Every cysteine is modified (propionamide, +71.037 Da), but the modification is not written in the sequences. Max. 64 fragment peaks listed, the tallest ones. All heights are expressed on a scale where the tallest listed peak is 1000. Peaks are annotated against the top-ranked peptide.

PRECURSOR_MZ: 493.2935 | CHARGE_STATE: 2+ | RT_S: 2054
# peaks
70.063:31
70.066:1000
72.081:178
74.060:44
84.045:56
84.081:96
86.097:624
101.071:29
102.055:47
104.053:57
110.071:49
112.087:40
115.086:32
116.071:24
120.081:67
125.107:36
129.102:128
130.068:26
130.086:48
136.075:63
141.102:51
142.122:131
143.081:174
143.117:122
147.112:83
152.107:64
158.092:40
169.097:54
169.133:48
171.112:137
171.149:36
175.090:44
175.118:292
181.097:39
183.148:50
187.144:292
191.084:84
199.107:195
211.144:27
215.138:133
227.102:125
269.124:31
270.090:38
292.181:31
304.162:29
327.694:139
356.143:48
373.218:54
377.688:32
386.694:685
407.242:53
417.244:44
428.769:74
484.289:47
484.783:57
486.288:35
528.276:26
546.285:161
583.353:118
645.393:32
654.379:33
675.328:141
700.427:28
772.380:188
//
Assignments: imm. V = 72.081 | imm. E-H2O = 84.045 | imm. L/I = 86.097 | a1 = 102.055 | imm. R-NH3 = 112.087 | y1-NH3 = 158.092 | y1 = 175.118 | b2-NH3 = 269.124 | y7++ = 428.769 | parent-H2O++ = 484.289 | parent-NH3++ = 484.783 | y6 = 700.427
Candidate sequences:
#1 ERAVELLR	likely, 65%
Measured neutral mass: 984.572 Da

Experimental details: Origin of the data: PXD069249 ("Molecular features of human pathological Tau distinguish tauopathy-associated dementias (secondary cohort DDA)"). Sample: Homo sapiens. Conditions of this sample: material: brain tissue, Brodmann area 39; extract: sarkosyl-insoluble fraction; clinical group: corticobasal degeneration. Digestion enzyme: trypsin. Instrument: Q Exactive HF (fragmentation by HCD).